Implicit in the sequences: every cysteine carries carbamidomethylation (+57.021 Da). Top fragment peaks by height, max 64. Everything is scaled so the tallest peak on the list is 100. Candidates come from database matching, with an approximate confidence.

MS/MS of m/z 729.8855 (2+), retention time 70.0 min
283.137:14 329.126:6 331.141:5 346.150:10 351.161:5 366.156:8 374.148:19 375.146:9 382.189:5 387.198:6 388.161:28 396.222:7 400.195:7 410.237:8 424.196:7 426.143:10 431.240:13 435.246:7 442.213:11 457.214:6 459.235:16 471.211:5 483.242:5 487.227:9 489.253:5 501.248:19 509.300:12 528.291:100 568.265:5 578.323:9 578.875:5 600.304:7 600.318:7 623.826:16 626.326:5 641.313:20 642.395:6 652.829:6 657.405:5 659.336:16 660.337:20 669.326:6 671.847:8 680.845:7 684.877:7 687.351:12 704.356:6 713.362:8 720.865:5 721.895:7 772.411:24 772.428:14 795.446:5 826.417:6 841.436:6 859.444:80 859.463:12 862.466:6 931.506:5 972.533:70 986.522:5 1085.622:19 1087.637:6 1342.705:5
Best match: VGGCLLSLMPHFK, confident, 99%
PTMs: only the fixed ones; Calculated mass: 1457.7523 Da; Mass error: +2.8 ppm; Source protein: Rho guanine nucleotide exchange factor 6 (ARHGEF6, Q15052); Position in protein: 316-328; Neutral mass: 1457.756 Da; Stretches of unproven order: V1-C4, H11-K13
Labelled peaks: 331.141 [internal GCL], 374.148 [b4], 382.189 [internal PHF], 431.240 [y3], 459.235 [a5], 487.227 [b5], 528.291 [y4], 600.318 [b6], 659.336 [y5], 669.326 [b7-H2O], 671.847 [y12-NH3++], 687.351 [b7], 720.865 [p-H2O++], 772.411 [y6], 841.436 [y7-H2O], 859.444 [y7], 972.533 [y8], 1085.622 [y9]

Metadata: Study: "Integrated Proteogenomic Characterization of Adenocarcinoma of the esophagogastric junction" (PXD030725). Origin (species): Homo sapiens. Recorded for this sample: material: esophagogastric junction tissue. The digestion used trypsin. Run on autoflex.